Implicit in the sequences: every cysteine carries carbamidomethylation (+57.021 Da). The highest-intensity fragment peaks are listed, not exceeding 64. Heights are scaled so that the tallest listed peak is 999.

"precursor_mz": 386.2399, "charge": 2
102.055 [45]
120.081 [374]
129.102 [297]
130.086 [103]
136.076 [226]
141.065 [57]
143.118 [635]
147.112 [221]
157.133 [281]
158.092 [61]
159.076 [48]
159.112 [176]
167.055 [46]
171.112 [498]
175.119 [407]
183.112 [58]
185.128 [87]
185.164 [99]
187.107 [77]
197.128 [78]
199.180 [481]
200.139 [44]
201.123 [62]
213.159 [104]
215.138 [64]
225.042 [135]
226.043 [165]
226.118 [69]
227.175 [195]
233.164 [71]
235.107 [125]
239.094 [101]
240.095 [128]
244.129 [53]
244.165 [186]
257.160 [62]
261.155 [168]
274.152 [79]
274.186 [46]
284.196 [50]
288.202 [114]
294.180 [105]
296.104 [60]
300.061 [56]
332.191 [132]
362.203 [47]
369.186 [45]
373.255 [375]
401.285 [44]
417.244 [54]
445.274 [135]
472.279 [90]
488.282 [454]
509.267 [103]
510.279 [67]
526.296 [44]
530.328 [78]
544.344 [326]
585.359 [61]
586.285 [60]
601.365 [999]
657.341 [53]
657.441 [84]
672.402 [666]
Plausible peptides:
1) VALDVVR - 99%
Chemical formula: C34H62N10O10 | Monoisotopic mass: 770.4650 Da | Mass error: +0.3 ppm | Intensity explained: 44% | From protein: BEACH domain-containing protein (AXG93_3932s1140, A0A176VHP2) | Residues: 2571-2577 | Neutral mass: 770.465 Da | Residues whose order the peaks leave open: none
Fragment matches: 143.118 -> a2+, 157.133 -> int(AL-CO), 158.092 -> y1-NH3+, 171.112 -> b2+, 175.119 -> y1+, 185.128 -> int(AL), 257.160 -> y2-NH3+, 274.186 -> y2+, 284.196 -> b3+, 373.255 -> y3+, 488.282 -> y4+, 601.365 -> y5+, 672.402 -> y6+

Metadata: Source species: Marchantia polymorpha. Sample details: run type: fraction series; material: thallus with rhizoids; pooled conditions: Tak-1, Tak-2, Mpfer-1, Mpmri-1; extract: strong cation exchange fractionation; fraction: SCX fraction 7. Digest: trypsin. Data were collected with HCD fragmentation on Q Exactive Plus.